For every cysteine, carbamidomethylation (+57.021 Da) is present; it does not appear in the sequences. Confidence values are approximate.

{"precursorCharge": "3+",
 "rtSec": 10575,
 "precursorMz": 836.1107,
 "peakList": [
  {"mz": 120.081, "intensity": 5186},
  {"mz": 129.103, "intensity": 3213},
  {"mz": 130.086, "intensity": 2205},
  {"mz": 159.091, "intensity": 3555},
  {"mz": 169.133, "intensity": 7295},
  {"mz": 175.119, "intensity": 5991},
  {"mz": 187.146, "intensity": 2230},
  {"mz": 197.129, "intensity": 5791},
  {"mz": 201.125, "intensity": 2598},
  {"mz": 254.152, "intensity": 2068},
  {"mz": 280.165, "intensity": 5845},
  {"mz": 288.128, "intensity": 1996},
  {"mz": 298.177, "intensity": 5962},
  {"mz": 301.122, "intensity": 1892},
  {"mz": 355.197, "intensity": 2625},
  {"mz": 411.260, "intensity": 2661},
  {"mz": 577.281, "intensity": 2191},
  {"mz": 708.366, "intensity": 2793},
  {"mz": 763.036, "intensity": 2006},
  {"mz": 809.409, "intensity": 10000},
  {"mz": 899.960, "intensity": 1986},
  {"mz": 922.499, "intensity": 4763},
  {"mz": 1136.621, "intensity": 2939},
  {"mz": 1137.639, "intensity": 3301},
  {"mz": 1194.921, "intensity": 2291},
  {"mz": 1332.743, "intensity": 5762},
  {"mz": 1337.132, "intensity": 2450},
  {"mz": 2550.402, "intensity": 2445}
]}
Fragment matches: F immonium (120.081), W immonium (159.091), y1 (175.119), int(PVT-H2O) (280.165), int(PVT) (298.177), int(PVTL) (411.260), y6 (708.366), y7 (809.409), y8 (922.499), y10 (1136.621), y12 (1332.743)
Possible peptides: {"WTSQSSLDLGVPVTLITESVFAR": 0.90}
Modified residues: none | Precursor error: -0.5 ppm | Explained intensity: 53% | Backbone bonds with an ion: 6 of 22 | Source protein: 6-phosphogluconate dehydrogenase, decarboxylating (gnd, B4ESZ4) | Position in protein: 264-286 | Protein's organism: Proteus mirabilis | Measured neutral mass: 2505.310 Da | Order taken from the database: W1-V11, P12-V13, T14-L15, E18-A22

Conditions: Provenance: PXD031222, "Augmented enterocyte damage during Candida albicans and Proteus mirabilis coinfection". Species in the dataset: Candida albicans and Proteus mirabilis HI4320. Recorded for this sample: strain: HI4320; medium: KBM cell culture medium; treatment: none (unconditioned medium); time: 5 h. Proteolytic enzyme: trypsin. The mass spectrometer used for acquisition was Q Exactive HF.